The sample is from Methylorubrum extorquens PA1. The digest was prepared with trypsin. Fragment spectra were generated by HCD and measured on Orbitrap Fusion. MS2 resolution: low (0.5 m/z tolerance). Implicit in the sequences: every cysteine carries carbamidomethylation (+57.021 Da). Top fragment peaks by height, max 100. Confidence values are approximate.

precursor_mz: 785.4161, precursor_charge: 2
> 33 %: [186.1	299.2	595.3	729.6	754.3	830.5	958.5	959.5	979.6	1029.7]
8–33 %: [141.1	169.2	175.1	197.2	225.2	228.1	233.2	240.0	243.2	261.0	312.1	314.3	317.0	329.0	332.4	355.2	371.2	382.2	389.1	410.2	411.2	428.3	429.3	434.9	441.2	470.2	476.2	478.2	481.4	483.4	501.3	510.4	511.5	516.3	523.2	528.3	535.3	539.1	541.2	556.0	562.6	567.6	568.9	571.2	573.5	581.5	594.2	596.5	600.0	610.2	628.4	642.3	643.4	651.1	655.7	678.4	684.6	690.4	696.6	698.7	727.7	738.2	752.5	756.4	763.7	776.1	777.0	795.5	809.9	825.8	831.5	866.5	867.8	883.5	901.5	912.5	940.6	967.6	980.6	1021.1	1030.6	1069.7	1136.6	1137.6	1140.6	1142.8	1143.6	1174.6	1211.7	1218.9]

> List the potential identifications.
{"EIGQLAGATSARPEVA": 0.99}

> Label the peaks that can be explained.
b2-H2O 225.2
b2 243.2
b4-H2O 410.2
b4 428.3
b5 541.2
y5 571.2
b6-NH3 595.3
b6-NH3 isotope 596.5
y6 642.3
y7 729.6
y8 830.5
y8 isotope 831.5
y9 901.5
y10 958.5
y10 isotope 959.5
y11 1029.7
y11 isotope 1030.6
b12-H2O 1137.6
y12 1142.8

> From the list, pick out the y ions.
y5, y6, y7, y8, y9, y10, y11 and y12.

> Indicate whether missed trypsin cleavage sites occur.
None were missed.